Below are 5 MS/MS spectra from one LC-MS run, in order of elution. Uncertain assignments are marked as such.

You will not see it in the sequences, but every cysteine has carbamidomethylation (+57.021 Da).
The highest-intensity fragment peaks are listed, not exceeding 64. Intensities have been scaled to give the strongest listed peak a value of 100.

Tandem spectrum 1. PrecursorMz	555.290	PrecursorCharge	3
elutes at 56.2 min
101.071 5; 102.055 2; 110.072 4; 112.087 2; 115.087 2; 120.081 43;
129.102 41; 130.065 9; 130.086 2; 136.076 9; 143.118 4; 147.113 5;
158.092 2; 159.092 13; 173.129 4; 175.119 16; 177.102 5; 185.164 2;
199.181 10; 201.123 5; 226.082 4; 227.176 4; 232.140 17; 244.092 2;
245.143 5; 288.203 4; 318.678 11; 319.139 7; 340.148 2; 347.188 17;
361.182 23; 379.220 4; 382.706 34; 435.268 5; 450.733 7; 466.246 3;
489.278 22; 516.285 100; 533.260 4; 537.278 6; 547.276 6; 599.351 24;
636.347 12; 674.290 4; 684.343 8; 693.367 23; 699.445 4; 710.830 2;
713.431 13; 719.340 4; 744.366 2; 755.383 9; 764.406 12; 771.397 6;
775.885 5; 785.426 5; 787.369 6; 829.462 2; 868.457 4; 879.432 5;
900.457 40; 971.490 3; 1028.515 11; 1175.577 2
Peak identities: E immonium = 102.055, R-17 immonium = 112.087, F immonium = 120.081, y1-17 = 158.092, W immonium = 159.092, y1 = 175.119, a2 = 199.181, b2 = 227.176, y2 = 232.140, int DAG = 244.092, y4(2+) = 245.143, y5(2+) = 318.678, y6(2+) = 347.188, y3 = 361.182, y7(2+) = 382.706, b7(2+) = 450.733, y4 = 489.278, y9(2+) = 533.260, b5 = 599.351, y5 = 636.347, y6 = 693.367, y12-17(2+) = 710.830, y12(2+) = 719.340, y7 = 764.406, y13(2+) = 775.885, b6 = 785.426, y8 = 879.432, b7 = 900.457, b8 = 971.490, b9 = 1028.515, b10 = 1175.577
Candidate: IIRTDWDAGFKEGR
Probability correct: 0.99
Observed mass: 1662.848 Da

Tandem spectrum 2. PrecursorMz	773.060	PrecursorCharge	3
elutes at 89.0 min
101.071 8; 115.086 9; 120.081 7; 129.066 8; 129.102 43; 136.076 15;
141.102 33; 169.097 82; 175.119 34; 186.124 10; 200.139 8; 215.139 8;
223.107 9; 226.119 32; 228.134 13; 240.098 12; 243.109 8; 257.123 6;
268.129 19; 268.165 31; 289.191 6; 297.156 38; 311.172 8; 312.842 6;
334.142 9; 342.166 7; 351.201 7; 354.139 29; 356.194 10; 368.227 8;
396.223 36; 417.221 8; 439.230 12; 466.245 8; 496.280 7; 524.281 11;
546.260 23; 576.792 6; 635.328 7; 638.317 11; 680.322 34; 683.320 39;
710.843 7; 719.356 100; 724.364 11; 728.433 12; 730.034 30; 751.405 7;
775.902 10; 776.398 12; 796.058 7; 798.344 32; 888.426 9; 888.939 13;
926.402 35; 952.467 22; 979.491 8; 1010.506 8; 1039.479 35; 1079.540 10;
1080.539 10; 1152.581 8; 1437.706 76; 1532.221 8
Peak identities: a2 = 101.071, b2 = 129.066, int AP-28 = 141.102, int AP = 169.097, y1 = 175.119, int VQ-28 = 200.139, int TL = 215.139, b3 = 226.119, int VQ = 228.134, int QN = 243.109, int QQ = 257.123, int PAV = 268.165, b4 = 297.156, y5(2+) = 342.166, int VQQ = 356.194, a5 = 368.227, b5 = 396.223, y3 = 417.221, b6 = 524.281, y4 = 546.260, y9(2+) = 576.792, y5 = 683.320, y12-17(2+) = 710.843, y12(2+) = 719.356, y13(2+) = 775.902, y13(2+) isotope = 776.398, y6 = 798.344, y15-17(2+) = 888.426, y7 = 926.402, y16-17(2+) = 952.467, y17(2+) = 1010.506, y8 = 1039.479, y9 = 1152.581, y12 = 1437.706
Candidate: GAPAVQQNIPSTLLQDHENQR selected as M+1
Probability correct: 0.90
Observed mass: 2316.158 Da (M+1 peak)

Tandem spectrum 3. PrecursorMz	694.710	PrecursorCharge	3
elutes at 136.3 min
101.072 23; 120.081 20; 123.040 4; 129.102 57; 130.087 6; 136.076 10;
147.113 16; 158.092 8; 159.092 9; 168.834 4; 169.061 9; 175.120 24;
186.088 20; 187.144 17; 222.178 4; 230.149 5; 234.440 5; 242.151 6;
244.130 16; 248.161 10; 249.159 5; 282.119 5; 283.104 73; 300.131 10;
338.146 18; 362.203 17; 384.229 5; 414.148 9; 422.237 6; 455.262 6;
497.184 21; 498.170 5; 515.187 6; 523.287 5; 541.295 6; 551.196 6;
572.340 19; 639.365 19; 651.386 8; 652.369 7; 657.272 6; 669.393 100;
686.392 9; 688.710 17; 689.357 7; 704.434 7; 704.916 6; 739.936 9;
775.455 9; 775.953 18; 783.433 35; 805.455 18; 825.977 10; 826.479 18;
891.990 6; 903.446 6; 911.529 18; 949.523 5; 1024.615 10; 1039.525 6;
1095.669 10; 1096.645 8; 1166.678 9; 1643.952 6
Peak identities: a1 = 101.072, y1-18 = 129.102, y1-17 = 130.087, y1 = 147.113, a2 = 158.092, b2-17 = 169.061, b2 = 186.088, y2-18 = 230.149, int LQ = 242.151, int TAA = 244.130, y2 = 248.161, b3-18 = 282.119, b3-17 = 283.104, b3 = 300.131, y3 = 362.203, b4-17 = 414.148, int NPPI = 422.237, b5-17 = 515.187, int PPINT = 523.287, y5 = 572.340, y12-17(2+) = 639.365, y6-18 = 651.386, y6-17 = 652.369, b7-17 = 657.272, y6 = 669.393, precursor-17(3+) = 688.710, y14(2+) = 739.936, y15(2+) = 775.455, y15(2+) isotope = 775.953, y7 = 783.433, y16(2+) = 825.977, y16(2+) isotope = 826.479, y8 = 911.529, y9 = 1024.615, y10 = 1095.669, y11 = 1166.678
Candidate: QGNMTAALQAALKNPPINTK selected as M+1
Probability correct: 0.80
Lower-ranked matches: QGNMTAALQ[+0.9840]AALKNPPINTK (0.10)
Observed mass: 2081.108 Da (M+1 peak)

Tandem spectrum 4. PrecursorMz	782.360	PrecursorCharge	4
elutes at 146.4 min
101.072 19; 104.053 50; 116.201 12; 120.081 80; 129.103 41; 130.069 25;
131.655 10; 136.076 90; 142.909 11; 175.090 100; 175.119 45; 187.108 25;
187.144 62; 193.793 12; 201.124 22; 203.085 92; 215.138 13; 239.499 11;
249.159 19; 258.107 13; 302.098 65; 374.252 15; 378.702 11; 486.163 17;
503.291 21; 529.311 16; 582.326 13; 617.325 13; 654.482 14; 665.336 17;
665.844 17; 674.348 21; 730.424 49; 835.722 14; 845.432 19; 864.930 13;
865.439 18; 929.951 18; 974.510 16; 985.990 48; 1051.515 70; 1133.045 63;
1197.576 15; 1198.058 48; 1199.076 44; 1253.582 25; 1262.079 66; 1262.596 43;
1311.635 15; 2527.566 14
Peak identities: Q immonium = 101.072, M immonium = 104.053, F immonium = 120.081, Y immonium = 136.076, a2 = 175.090, y1 = 175.119, b2 = 203.085, int AAD = 258.107, int ADD = 302.098, y3 = 374.252, b5-18 = 486.163, y4 = 503.291, y5 = 617.325, y11-17(2+) = 665.336, y11-17(2+) isotope = 665.844, y6 = 730.424, y7 = 845.432, y14(2+) = 864.930, y14(2+) isotope = 865.439, y16(2+) = 985.990, y17(2+) = 1051.515, y18(2+) = 1133.045, y19(2+) = 1197.576, y20-17(2+) = 1253.582, y20(2+) = 1262.079, y21(2+) = 1311.635
Candidate: MAADDVEEYMIERPEPEFQDLNEKAR selected as M+1
Probability correct: 0.90
Observed mass: 3125.411 Da (M+1 peak)

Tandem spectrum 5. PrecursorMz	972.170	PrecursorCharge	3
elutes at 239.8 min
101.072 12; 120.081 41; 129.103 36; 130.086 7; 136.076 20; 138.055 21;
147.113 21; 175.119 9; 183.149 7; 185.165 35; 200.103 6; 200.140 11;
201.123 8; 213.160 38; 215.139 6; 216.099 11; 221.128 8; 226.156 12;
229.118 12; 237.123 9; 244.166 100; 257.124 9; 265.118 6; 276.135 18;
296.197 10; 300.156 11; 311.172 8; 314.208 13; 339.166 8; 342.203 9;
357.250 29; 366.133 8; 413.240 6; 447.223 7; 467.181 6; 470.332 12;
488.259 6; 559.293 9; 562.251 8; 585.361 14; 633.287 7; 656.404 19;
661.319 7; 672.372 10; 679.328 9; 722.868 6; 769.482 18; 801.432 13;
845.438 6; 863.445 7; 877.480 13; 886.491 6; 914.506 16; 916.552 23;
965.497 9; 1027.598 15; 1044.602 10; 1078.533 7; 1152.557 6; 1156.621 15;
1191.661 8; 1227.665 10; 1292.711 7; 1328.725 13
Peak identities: Q immonium = 101.072, F immonium = 120.081, y1-18 = 129.103, y1-17 = 130.086, Y immonium = 136.076, y1 = 147.113, a2 = 185.165, int AQ = 200.103, int DL-28 = 201.123, b2 = 213.160, int LT = 215.139, int NT = 216.099, y2-18 = 226.156, int DL = 229.118, int TY-28 = 237.123, y2 = 244.166, int QQ = 257.124, int TY = 265.118, int FQ = 276.135, b3-18 = 296.197, int DLA = 300.156, b3 = 314.208, int DIL = 342.203, y3 = 357.250, int LADI = 413.240, int FLAD = 447.223, y4 = 470.332, y5 = 585.361, y6 = 656.404, b6-18 = 661.319, b6 = 679.328, y7 = 769.482, b8-18 = 845.438, b8 = 863.445, y8 = 916.552, y9-17 = 1027.598, y9 = 1044.602, b10 = 1078.533, y10 = 1191.661, y11 = 1292.711
Candidate: VLTYSDLANTAQQSETFQFLADILPK selected as M+1
Probability correct: 0.90
Observed mass: 2913.488 Da (M+1 peak)

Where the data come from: The sample comes from Homo sapiens. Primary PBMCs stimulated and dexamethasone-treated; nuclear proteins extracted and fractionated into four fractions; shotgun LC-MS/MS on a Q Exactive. The sample: material: peripheral blood mononuclear cells; treatment: inflammatory stimulation plus dexamethasone; extract: nuclear proteins; method: Q Exactive LC-MS/MS. Digest: trypsin. Fragmentation was done with HCD.